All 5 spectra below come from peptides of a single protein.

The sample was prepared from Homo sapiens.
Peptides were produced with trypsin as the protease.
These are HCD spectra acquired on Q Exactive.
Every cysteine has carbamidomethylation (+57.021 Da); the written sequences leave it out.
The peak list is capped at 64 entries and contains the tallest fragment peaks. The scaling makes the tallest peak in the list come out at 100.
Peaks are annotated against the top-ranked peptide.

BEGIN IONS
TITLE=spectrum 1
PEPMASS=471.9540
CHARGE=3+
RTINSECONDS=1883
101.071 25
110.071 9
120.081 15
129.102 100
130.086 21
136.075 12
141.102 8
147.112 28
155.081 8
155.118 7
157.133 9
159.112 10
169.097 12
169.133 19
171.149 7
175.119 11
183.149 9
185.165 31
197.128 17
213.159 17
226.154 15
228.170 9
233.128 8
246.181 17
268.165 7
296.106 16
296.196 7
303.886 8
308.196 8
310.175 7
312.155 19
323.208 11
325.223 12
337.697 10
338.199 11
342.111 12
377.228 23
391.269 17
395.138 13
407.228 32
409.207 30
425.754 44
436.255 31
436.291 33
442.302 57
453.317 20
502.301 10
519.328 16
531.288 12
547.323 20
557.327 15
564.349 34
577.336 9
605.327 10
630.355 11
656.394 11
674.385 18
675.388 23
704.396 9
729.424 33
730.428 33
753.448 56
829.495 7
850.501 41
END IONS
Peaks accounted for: 101.071 (imm(Q)), 129.102 (y1-H2O), 130.086 (y1-NH3), 147.112 (y1), 226.154 (b2), 228.170 (y2-H2O), 246.181 (y2), 296.196 (int PVV), 308.196 (int PPL), 312.155 (int PVD), 323.208 (b3), 377.228 (y7++), 409.207 (int PPVD), 425.754 (y8++), 436.255 (int PPLQ), 436.291 (b4), 442.302 (y4), 547.323 (b5-NH3), 557.327 (y5), 564.349 (b5), 605.327 (int PPVDPV), 630.355 (int PPLQPP), 656.394 (y6), 753.448 (y7), 850.501 (y8)
Top hit: KPPLQPPVDPVVK
Posterior probability: 0.99

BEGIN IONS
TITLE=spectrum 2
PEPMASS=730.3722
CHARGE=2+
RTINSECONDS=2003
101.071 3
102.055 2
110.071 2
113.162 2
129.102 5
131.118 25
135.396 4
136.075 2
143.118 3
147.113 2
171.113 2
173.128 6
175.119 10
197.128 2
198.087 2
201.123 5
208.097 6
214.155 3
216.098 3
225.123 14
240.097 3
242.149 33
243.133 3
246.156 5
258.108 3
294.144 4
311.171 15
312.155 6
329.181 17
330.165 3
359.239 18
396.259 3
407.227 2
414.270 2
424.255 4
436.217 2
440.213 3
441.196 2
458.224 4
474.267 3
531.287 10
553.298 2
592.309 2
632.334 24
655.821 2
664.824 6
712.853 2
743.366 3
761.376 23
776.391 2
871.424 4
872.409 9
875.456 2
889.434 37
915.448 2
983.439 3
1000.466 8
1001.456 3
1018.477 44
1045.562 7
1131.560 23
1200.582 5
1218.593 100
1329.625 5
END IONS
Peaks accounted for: 101.071 (imm(Q)), 102.055 (imm(E)), 173.128 (int SL-CO), 175.119 (y1), 198.087 (int QS-H2O), 201.123 (int SL), 214.155 (a2), 216.098 (int QS), 225.123 (b2-NH3), 240.097 (int EQ-H2O), 242.149 (b2), 243.133 (int LE), 246.156 (y2), 258.108 (int EQ), 311.171 (b3-H2O), 312.155 (b3-NH3), 329.181 (b3), 330.165 (int SLE), 359.239 (y3), 424.255 (b4-H2O), 436.217 (y8-H2O++), 458.224 (int QSLE), 474.267 (y4), 531.287 (y5), 553.298 (b5-H2O), 632.334 (y6), 664.824 (y12-H2O++), 743.366 (y7-H2O), 761.376 (y7), 871.424 (y8-H2O), 872.409 (y8-NH3), 889.434 (y8), 1000.466 (y9-H2O), 1001.456 (y9-NH3), 1018.477 (y9), 1131.560 (y10), 1200.582 (y11-H2O), 1218.593 (y11), 1329.625 (y12-NH3)
Top hit: LQSLEQETGDIAR
Posterior probability: 0.99

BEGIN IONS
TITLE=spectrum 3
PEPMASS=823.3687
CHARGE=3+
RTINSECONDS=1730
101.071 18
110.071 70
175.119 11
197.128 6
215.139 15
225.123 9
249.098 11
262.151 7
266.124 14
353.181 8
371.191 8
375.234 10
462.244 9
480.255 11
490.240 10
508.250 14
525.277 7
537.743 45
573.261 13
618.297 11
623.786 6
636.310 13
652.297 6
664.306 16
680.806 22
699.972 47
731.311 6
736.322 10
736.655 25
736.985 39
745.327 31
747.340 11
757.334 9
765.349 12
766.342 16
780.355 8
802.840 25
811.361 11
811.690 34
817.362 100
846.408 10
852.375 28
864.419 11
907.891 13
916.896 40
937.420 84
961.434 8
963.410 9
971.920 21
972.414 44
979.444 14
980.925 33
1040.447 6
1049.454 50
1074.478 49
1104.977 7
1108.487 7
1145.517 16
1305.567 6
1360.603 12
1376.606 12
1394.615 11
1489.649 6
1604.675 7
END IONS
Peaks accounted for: 101.071 (imm(Q)), 110.071 (imm(H)), 175.119 (y1), 215.139 (a2), 225.123 (b2-H2O), 262.151 (y2), 266.124 (int QH), 353.181 (b3-H2O), 371.191 (b3), 375.234 (y3), 480.255 (a4), 490.240 (b4-H2O), 508.250 (b4), 537.743 (y8++), 573.261 (y9++), 618.297 (b5-H2O), 623.786 (y10++), 636.310 (b5), 652.297 (y11++), 664.306 (y5), 680.806 (y12++), 699.972 (y18+++), 736.322 (y13-H2O++), 745.327 (y13++), 747.340 (b6-H2O), 757.334 (b14-H2O++), 765.349 (b6), 766.342 (b14++), 780.355 (y20+++), 802.840 (y14++), 817.362 (precursor-H2O+++), 846.408 (b7-H2O), 852.375 (y15++), 864.419 (b7), 907.891 (y16-H2O++), 916.896 (y16++), 937.420 (y7), 961.434 (b8-H2O), 971.920 (y17-H2O++), 972.414 (y17-NH3++), 979.444 (b8), 980.925 (y17++), 1040.447 (y18-H2O++), 1049.454 (y18++), 1074.478 (y8), 1104.977 (y19-NH3++), 1108.487 (b9), 1145.517 (y9), 1305.567 (b12-H2O), 1360.603 (y12), 1376.606 (b13-H2O), 1394.615 (b13), 1489.649 (y13), 1604.675 (y14)
Top hit: ELQHQEVDEGGTAHLCCELSR
Posterior probability: 0.99

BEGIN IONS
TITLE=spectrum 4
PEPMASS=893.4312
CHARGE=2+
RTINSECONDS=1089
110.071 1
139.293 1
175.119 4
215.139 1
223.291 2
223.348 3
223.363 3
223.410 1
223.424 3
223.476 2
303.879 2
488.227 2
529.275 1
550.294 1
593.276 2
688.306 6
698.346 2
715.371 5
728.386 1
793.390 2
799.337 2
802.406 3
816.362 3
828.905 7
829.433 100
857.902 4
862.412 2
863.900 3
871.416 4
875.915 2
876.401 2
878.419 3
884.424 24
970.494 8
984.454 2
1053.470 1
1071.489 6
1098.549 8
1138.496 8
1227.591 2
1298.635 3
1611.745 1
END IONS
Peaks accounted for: 175.119 (y1), 488.227 (b4), 688.306 (b6), 698.346 (y7-NH3), 715.371 (y7), 793.390 (y16++), 799.337 (b8-NH3), 802.406 (y8), 816.362 (b8), 828.905 (y17++), 884.424 (precursor-H2O++), 970.494 (y10), 984.454 (b10), 1053.470 (b11-H2O), 1071.489 (b11), 1098.549 (y12), 1227.591 (y13), 1298.635 (y14), 1611.745 (b17)
Top hit: EAMRAEGAPASPPSTGTR
Posterior probability: 0.99

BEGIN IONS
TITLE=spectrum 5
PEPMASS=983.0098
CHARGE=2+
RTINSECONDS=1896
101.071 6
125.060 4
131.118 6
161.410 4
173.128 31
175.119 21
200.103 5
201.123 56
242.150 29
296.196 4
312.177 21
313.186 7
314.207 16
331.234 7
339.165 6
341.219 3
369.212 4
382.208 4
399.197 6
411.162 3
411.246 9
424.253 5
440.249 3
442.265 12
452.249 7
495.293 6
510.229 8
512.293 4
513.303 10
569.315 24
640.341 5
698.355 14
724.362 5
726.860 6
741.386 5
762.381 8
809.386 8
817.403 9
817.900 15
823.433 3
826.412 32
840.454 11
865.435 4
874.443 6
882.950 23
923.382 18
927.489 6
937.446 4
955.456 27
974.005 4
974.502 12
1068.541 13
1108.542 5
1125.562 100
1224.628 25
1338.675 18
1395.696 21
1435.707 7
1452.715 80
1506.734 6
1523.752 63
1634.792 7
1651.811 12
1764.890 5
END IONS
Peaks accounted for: 101.071 (imm(Q)), 173.128 (a2), 175.119 (y1), 200.103 (int QA), 201.123 (b2), 242.150 (int LQ), 296.196 (b3-H2O), 312.177 (y2), 313.186 (int LQA), 314.207 (b3), 341.219 (int VLQ), 411.246 (y3), 424.253 (b4-H2O), 442.265 (b4), 495.293 (b5-H2O), 512.293 (y4), 513.303 (b5), 569.315 (y5), 698.355 (y6), 724.362 (b8-NH3), 726.860 (y14++), 741.386 (b8), 762.381 (y15++), 809.386 (y7-NH3), 817.403 (y16-H2O++), 817.900 (y16-NH3++), 823.433 (b9-NH3), 826.412 (y7), 840.454 (b9), 874.443 (y17-NH3++), 882.950 (y17++), 937.446 (y8-H2O), 955.456 (y8), 974.005 (precursor-H2O++), 974.502 (precursor-NH3++), 1068.541 (y9), 1108.542 (y10-NH3), 1125.562 (y10), 1224.628 (y11), 1338.675 (y12), 1395.696 (y13), 1435.707 (b15-H2O), 1452.715 (y14), 1506.734 (y15-NH3), 1523.752 (y15), 1634.792 (y16-NH3), 1651.811 (y16), 1764.890 (y17)
Top hit: TVLQAGGNVGLEQEGTVHR
Posterior probability: 0.99

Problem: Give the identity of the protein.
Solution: Obscurin (OBSCN, Q5VST9).